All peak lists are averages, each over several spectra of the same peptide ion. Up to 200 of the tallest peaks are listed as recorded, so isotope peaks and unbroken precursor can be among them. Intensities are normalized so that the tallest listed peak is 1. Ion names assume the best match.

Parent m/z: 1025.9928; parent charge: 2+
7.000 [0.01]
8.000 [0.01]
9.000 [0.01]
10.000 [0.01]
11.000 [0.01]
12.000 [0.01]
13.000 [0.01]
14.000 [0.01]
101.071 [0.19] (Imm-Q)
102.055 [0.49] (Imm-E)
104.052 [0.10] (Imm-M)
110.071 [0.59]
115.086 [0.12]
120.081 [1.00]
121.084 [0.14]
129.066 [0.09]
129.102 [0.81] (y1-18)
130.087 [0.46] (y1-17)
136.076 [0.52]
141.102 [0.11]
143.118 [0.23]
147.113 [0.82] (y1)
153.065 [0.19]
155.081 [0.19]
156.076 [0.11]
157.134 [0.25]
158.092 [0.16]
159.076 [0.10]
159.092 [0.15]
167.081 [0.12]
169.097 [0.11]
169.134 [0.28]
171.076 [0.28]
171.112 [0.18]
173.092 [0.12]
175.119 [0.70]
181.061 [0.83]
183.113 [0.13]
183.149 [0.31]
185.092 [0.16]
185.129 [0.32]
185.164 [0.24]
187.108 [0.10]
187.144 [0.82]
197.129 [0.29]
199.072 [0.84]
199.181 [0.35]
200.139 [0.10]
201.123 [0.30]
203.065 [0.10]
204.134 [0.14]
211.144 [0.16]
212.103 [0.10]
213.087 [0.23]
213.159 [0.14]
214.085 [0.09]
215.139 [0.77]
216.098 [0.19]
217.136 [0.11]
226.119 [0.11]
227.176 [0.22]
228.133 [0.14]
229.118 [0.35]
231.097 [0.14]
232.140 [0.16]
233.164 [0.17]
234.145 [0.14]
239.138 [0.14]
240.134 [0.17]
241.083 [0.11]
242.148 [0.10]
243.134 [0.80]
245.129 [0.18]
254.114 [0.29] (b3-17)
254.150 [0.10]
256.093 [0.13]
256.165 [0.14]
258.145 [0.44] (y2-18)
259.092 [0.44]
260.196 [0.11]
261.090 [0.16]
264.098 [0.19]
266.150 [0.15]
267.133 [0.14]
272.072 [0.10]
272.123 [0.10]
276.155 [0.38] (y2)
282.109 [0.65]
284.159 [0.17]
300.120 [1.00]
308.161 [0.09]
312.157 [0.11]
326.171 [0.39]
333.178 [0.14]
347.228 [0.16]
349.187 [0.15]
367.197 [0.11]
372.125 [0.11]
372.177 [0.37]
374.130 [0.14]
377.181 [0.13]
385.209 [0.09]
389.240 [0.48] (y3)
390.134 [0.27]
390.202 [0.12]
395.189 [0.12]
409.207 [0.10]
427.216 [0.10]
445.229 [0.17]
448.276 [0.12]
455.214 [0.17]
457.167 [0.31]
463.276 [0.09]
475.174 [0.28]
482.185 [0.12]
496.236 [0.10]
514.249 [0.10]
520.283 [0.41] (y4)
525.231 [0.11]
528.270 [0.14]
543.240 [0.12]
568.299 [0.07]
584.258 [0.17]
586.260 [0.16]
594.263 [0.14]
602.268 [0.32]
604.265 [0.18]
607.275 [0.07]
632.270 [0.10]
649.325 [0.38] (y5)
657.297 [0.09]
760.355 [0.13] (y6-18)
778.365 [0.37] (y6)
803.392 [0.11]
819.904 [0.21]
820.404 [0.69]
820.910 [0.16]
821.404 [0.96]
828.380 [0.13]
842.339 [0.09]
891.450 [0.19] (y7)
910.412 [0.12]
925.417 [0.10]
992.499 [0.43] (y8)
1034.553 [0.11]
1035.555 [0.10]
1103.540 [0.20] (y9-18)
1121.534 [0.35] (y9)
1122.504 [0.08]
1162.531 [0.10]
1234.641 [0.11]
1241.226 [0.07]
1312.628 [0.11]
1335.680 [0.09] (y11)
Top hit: AQAREC(cam)TLETLEEMLEK
Probability: 98%
Theoretical neutral mass: 2049.9711 Da | Matched intensity: 20% | Cleavages seen: 10 of 16 | Protein: DNA-binding protein H-NS (hns, P0ACF8) | Residues: 16-32 | Order not fixed by the main ion series: A1-C6, T7-L8

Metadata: Organism of origin: Escherichia coli. Fragmentation by HCD.